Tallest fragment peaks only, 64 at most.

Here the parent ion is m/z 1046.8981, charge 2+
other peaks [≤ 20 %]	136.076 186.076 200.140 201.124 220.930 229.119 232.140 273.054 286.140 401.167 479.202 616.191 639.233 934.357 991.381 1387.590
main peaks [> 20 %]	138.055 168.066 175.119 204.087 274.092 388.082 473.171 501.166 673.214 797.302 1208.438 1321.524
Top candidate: C[Pyro-carbamidomethyl]EDLDGVIC[Carbamidomethyl]GGHGTC[Carbamidomethyl]SC[Carbamidomethyl]GR (confidence 0.75)
Observed mass: 2091.782 Da
Fragment annotation: 175.119 y1; 201.124 internal DL-CO; 229.119 internal DL; 232.140 y2; 273.054 b2; 286.140 internal LDG; 388.082 b3; 401.167 internal DLDG; 473.171 a4; 479.202 y4; 501.166 b4; 616.191 b5; 639.233 y5; 673.214 b6; 797.302 y7; 934.357 y8; 991.381 y9; 1208.438 y11; 1321.524 y12

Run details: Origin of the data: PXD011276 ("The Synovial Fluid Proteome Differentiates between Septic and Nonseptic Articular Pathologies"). Sample organism: Equus caballus. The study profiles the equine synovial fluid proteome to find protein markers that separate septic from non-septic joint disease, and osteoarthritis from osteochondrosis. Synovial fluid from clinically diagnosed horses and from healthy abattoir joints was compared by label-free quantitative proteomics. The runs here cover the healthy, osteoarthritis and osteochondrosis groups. Sample details: material: synovial fluid; health: osteoarthritis; extract: ProteoMiner low-abundance protein enrichment, on-bead tryptic digest. Protein digestion was performed with trypsin. Acquisition was done on Q Exactive.